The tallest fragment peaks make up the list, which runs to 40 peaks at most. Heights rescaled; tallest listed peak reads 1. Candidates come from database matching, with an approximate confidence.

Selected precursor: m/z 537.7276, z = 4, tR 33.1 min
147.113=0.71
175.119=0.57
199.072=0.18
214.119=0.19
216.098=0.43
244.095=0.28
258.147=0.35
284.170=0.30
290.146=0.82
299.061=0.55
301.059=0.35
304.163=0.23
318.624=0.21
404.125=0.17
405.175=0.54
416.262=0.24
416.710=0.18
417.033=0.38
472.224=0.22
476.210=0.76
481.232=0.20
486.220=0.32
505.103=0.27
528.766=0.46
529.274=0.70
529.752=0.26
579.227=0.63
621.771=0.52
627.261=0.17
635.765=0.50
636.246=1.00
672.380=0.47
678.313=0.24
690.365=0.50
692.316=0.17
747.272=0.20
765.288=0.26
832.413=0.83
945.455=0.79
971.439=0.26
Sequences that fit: {"VNKEC[Carbamidomethyl]C[Carbamidomethyl]H[Carbamidomethyl]GDLLEC[Carbamidomethyl]ADDR": 0.40, "VNK[Carbamidomethyl]EC[Carbamidomethyl]C[Carbamidomethyl]HGDLLEC[Carbamidomethyl]ADDR": 0.15, "[Carbamidomethyl]-VNKEC[Carbamidomethyl]C[Carbamidomethyl]HGDLLEC[Carbamidomethyl]ADDR": 0.05, "VNKE[Carbamidomethyl]C[Carbamidomethyl]C[Carbamidomethyl]HGDLLEC[Carbamidomethyl]ADDR": 0.05}
The site of the modification is ambiguous.
Neutral mass: 2146.881 Da
Peak annotations under the best match: {"175.119": "y(1)", "214.119": "b(2)", "290.146": "y(2)", "318.624": "y(5)(2+)", "405.175": "y(3)", "476.210": "y(4)", "579.227": "b(9)(2+)", "627.261": "b(10)-NH3(2+)", "635.765": "b(10)(2+)", "636.246": "y(5)", "692.316": "b(11)(2+)", "747.272": "y(6)-H2O", "765.288": "y(6)"}

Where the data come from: This one is from Mus musculus. Sample conditions: genotype: wild type; material: platelet releasate; treatment: thrombin 0.5 U/ml; time: 5 min; sex: male. The sample was digested using trypsin. Peptides were fragmented with HCD and the spectra were recorded on Q Exactive HF.